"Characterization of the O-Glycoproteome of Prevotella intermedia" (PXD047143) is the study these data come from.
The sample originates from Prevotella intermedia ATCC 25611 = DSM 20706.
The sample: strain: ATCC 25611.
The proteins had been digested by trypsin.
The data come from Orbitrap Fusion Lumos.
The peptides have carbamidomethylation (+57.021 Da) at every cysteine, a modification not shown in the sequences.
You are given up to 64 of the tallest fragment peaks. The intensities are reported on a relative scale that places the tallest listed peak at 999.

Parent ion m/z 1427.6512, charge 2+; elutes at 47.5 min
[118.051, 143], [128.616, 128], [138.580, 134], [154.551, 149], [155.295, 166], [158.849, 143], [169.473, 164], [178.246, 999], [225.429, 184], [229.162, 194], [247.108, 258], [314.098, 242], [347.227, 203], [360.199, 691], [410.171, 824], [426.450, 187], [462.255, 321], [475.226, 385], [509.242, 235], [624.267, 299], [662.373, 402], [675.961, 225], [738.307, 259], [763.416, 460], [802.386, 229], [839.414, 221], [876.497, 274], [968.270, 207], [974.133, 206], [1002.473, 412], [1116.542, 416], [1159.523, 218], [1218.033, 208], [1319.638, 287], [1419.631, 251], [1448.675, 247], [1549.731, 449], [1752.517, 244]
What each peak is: 347.227 y3, 462.255 y4, 662.373 y6, 763.416 y7, 876.497 y8
Top hit: FNTTNVTNMNGM[Oxidation]FASCTALTSLDLSK (prob. 35%); else FNTTNVTNM[Oxidation]NGMFASCTALTSLDLSK (prob. 25%); else another sequence or form (prob. 40%)
The peaks do not settle the modification site.
Neutral mass: 2853.288 Da